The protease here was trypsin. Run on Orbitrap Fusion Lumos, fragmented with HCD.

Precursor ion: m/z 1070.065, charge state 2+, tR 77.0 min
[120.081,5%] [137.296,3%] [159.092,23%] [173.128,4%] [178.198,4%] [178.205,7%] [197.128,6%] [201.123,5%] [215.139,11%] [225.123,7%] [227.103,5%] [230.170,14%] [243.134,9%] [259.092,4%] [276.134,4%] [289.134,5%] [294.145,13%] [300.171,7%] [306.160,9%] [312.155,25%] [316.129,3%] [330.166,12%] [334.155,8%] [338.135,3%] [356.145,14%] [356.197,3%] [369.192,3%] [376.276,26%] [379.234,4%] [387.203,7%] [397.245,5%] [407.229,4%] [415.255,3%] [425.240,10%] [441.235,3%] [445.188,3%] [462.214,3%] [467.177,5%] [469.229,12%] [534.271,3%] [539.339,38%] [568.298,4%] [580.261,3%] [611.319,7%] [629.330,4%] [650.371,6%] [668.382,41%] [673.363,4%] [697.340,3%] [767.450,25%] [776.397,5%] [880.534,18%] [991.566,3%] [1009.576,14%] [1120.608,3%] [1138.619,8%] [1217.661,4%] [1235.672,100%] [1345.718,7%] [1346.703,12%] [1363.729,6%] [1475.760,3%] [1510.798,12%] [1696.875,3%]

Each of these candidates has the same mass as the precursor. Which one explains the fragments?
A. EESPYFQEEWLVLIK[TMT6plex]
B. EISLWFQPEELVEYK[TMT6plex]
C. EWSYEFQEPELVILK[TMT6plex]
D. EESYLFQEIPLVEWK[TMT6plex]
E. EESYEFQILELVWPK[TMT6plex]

B; EISLWFQPEELVEYK[TMT6plex].

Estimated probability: 99%
What each peak is: 120.081 = immonium F, 159.092 = immonium W, 173.128 = internal IS-CO, 201.123 = internal IS, 215.139 = a2, 225.123 = b2-H2O, 227.103 = internal PE, 230.170 = cleaved tag, 243.134 = b2, 259.092 = internal EE, 276.134 = internal FQ, 300.171 = internal LW, 306.160 = internal WF-CO, 312.155 = b3-H2O, 330.166 = b3, 334.155 = internal WF, 338.135 = internal PEE-H2O, 356.145 = internal PEE, 369.192 = internal SLW-H2O, 376.276 = y1, 387.203 = internal SLW, 425.240 = b4-H2O, 462.214 = internal WFQ, 469.229 = internal PEEL, 534.271 = internal SLWF, 539.339 = y2, 568.298 = internal PEELV, 611.319 = b5-H2O, 629.330 = b5, 650.371 = y3-H2O, 668.382 = y3, 673.363 = y9-H2O^2, 697.340 = internal PEELVE, 767.450 = y4, 776.397 = b6, 880.534 = y5, 991.566 = y6-H2O, 1009.576 = y6, 1120.608 = y7-H2O, 1138.619 = y7, 1217.661 = y8-H2O, 1235.672 = y8, 1345.718 = y9-H2O, 1346.703 = y9-NH3, 1363.729 = y9, 1510.798 = y10, 1696.875 = y11